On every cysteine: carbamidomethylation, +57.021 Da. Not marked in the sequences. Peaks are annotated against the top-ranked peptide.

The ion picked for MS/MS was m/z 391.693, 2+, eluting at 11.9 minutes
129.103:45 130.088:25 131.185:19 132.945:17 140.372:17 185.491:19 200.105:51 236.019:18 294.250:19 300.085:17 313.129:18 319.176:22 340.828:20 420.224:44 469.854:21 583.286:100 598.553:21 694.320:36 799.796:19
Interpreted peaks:
ion	m/z
y3 +SGR	319.176
y4 +T	420.224
y5 +Y	583.286
b2 +AQ	200.105
y6-17	694.320
Peptide candidates:
- AQYTSGR: firm
Theoretical neutral mass: 781.3719 Da
Explained intensity: 46%
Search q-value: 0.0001
Protein's organism: Trichoplusia ni
Measured neutral mass: 781.371 Da

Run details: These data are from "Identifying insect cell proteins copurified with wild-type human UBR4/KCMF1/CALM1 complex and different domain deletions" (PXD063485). Origin (species): Trichoplusia ni. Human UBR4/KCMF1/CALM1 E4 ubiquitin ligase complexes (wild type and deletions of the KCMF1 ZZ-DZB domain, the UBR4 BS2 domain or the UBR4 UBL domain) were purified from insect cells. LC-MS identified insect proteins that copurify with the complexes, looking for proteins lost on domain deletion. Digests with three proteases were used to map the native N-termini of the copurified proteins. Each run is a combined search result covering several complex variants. Complexes overexpressed in High Five cells, purified by HisTrap and size-exclusion chromatography; in-solution urea denaturation, DTT/IAA, digestion with trypsin, LysC or AspN (semi-specific N-terminal search); Orbitrap Exploris 480. Conditions of this sample: strain: High Five cells; material: purified recombinant human UBR4/KCMF1/CALM1 complex with copurified insect proteins; extract: HisTrap affinity and size-exclusion purification. Proteins were digested with trypsin. Instrument: Orbitrap Exploris 480; fragmentation: HCD.